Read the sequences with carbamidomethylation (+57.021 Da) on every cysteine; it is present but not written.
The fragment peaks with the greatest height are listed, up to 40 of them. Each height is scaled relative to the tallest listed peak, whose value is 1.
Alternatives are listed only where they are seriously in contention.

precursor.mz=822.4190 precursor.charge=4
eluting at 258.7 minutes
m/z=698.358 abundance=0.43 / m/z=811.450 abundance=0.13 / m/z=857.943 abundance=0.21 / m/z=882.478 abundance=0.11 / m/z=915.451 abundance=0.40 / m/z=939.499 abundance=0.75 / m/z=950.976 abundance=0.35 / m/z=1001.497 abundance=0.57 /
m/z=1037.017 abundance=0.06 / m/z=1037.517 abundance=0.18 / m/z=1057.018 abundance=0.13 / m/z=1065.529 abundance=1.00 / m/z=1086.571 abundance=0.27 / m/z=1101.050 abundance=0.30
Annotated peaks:
y14(2+)	857.94
y15(2+)	915.45
y16(2+)	950.98
y17(2+)	1001.50
y18(2+)	1037.02
y19(2+)	1065.53
y20(2+)	1101.05
b6	698.36
b7	811.45
b8	882.48
b9	939.50
b10	1086.57
y19-NH3(2+)	1057.02
Peptide candidates: {"LYHGQVIAGFAGATADAFTLFERFEGQLEK": "high, 90%"}
PTMs: none
Calculated monoisotopic mass: 3285.6459 Da
Precursor mass error: +0.3 ppm
Intensity explained: 96%
Cleavages seen: 11 of 29
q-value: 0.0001
Source protein: ATP-dependent protease subunit HslV (hslV, Q88D28)
Location: 38-67
Neutral mass: 3285.647 Da

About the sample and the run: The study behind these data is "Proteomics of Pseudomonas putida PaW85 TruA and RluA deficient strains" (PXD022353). The sample was prepared from Pseudomonas putida KT2440. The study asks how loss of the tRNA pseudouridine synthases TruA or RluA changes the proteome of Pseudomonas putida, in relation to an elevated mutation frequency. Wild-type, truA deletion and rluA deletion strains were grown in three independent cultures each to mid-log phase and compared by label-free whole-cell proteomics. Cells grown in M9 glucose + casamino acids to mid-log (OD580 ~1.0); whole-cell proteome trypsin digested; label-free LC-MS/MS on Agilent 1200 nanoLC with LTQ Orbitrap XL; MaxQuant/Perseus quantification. Sample conditions: strain: PaW85 (KT2440 isogenic); material: whole cells; genotype: truA deletion; medium: M9 glucose + casamino acids; time: mid-log phase. Enzyme: trypsin. Instrument | LTQ Orbitrap XL.